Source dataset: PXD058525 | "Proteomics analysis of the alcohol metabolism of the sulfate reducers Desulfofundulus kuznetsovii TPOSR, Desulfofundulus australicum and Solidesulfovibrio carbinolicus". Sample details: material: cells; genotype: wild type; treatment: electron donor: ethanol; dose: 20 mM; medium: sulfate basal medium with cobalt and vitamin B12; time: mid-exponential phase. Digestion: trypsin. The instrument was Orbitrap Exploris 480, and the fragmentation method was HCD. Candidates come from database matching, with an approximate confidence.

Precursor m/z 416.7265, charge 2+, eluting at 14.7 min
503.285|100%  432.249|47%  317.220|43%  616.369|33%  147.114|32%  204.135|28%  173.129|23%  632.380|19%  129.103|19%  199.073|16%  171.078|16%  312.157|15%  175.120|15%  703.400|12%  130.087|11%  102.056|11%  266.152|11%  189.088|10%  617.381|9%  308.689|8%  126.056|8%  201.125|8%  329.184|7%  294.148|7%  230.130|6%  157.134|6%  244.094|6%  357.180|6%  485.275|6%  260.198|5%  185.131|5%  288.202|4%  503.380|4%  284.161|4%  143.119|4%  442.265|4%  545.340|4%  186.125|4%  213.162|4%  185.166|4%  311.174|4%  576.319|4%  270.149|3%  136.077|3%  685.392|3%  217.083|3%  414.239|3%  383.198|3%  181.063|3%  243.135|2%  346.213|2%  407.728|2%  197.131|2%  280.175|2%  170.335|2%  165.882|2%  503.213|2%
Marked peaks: 147.114 is y1 | 260.198 is y2 | 317.220 is y3 | 432.249 is y4 | 503.285 is y5 | 616.369 is y6 | 308.689 is y6²⁺ | 703.400 is y7 | 217.083 is b2 | 129.103 is y1-H2O | 130.087 is y1-NH3 | 414.239 is y4-H2O | 485.275 is y5-H2O | 685.392 is y7-H2O | 199.073 is b2-H2O | 312.157 is b3-H2O | 383.198 is b4-H2O | 102.056 is a1 | 189.088 is a2 | 157.134 is internal-LA-CO | 173.129 is internal-SL-CO | 185.131 is internal-LA | 201.125 is internal-SL | 244.094 is internal-ADG | 357.180 is internal-LADG
Ranking: {"ESLADGIK": "confident"}
Mods: none | Precursor error: +5.6 ppm | Protein match: Adenosylhomocysteinase (ahcY, A0A4P6HHK5) | Residues the ladder does not order: none